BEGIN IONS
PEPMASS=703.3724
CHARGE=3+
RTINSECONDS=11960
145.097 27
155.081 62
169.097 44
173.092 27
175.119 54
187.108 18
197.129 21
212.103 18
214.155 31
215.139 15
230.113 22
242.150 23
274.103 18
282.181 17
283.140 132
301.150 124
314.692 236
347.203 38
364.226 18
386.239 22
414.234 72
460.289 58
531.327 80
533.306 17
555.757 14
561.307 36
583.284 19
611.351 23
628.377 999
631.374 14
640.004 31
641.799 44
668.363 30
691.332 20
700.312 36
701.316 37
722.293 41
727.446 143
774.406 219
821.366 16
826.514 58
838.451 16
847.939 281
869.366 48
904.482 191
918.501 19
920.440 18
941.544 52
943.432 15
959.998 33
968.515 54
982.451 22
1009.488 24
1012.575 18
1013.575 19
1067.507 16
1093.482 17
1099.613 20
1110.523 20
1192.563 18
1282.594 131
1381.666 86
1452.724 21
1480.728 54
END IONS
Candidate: ATQIFPDTLSADVVPALTAR with a sodium ion in place of a proton (+21.982 Da); the site is not settled [90%]
Neutral mass: 2107.095 Da
Fragment assignments:
175.12	y1
347.20	y3
460.29	y4
531.33	y5
628.38	y6
314.69	y6^2
727.45	y7
364.23	y7^2
826.51	y8
941.54	y9
1012.58	y10
1099.61	y11
774.41	y15^2
847.94	y16^2
904.48	y17^2
968.52	y18^2
173.09	b2
301.15	b3
414.23	b4
561.31	b5
1009.49	b9
1282.59	b12
1381.67	b13
1480.73	b14
611.35	y6-NH3
960.00	y18-NH3^2
155.08	b2-H2O
283.14	b3-H2O
145.10	a2
386.24	a4
533.31	a5
1452.72	a14
169.10	internal-PA
197.13	internal-VP
212.10	internal-TQ-H2O
214.16	internal-QI-CO
215.14	internal-TL
230.11	internal-TQ
242.15	internal-QI
274.10	internal-SAD
282.18	internal-PAL
1013.58	y10+i

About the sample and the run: Protein cleavage by trypsin. Note that the data were acquired on Q Exactive with HCD fragmentation.